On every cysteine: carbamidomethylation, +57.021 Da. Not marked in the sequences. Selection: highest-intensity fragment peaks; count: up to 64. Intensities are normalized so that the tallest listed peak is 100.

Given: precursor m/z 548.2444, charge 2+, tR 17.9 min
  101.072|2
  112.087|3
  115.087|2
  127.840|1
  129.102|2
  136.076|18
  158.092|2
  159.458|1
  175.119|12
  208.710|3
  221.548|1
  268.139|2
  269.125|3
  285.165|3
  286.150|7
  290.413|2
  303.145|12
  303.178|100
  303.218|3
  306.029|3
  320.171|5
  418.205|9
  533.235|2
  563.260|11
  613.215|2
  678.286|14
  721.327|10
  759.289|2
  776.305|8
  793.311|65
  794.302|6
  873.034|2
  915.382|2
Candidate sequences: {"YRQDDDQR": "secure, 99%"}
Mods: none; Calculated mass: 1094.4741 Da; Precursor error: +0.1 ppm; Intensity explained: 84%; Bonds covered: 5 of 7; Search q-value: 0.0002; From protein: Staphylococcal nuclease domain-containing protein 1 (SND1, Q7KZF4); Residues: 465-472
Peak annotations: 175.12 y1, 303.18 y2, 418.21 y3, 533.24 y4, 320.17 b2, 563.26 b4, 678.29 b5, 793.31 b6, 158.09 y1-NH3, 285.17 y2-H2O, 286.15 y2-NH3, 759.29 y6-NH3, 915.38 y7-NH3, 303.15 b2-NH3, 101.07 imm. Q, 112.09 imm. R-NH3, 136.08 imm. Y

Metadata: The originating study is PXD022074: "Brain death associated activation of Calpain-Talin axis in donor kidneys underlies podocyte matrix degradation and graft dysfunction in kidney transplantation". Species sampled: Homo sapiens. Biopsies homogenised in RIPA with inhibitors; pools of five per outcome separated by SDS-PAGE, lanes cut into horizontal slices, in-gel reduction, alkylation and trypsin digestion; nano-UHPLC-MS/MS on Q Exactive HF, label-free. The proteins were cleaved with trypsin. Tandem mass spectra were obtained on Q Exactive HF.